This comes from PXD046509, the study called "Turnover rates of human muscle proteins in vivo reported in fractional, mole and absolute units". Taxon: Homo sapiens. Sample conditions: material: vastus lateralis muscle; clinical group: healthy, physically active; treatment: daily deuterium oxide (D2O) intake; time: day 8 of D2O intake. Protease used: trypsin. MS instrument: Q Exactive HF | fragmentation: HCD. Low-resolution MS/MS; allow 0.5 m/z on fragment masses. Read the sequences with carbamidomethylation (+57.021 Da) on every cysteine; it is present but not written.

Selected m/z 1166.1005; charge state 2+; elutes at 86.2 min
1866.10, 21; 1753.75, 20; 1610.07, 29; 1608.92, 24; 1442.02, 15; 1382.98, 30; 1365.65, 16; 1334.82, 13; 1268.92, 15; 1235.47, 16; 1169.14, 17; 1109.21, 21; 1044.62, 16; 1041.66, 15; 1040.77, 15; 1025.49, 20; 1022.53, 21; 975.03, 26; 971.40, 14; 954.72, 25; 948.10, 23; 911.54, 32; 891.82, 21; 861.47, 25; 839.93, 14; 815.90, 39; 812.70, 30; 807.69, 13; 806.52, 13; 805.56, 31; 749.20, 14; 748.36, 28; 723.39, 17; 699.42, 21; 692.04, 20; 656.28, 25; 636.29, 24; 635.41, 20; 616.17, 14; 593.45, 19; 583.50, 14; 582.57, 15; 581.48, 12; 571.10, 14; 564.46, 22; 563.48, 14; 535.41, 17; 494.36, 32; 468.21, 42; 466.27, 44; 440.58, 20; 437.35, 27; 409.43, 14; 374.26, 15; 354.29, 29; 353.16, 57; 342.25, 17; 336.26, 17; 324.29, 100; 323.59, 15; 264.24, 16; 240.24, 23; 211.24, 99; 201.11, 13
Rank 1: (carb)-VPLILGSPEDVQEYLTCVQK [0.90]
Calculated mass: 2330.1828 Da
Mass error: +1.6 ppm
Share of listed intensity explained: 30%
Bond coverage: 11 of 19
Neutral mass: 2330.186 Da
Residues the ladder does not order: V1-P2, L5-G6, P8-E9, D10-Q12, T16-C17, V18-K20
Explained peaks: 240.24 (b2); 353.16 (b3); 374.26 (y3); 466.27 (b4); 635.41 (y5); 636.29 (b6); 692.04 (y11++); 723.39 (b7); 748.36 (y6); 749.20 (y6 iso1); 911.54 (y7); 1022.53 (y8-H2O); 1040.77 (y8); 1365.65 (y11-NH3); 1382.98 (y11); 1608.92 (y13); 1610.07 (y13 iso1); 1866.10 (y16)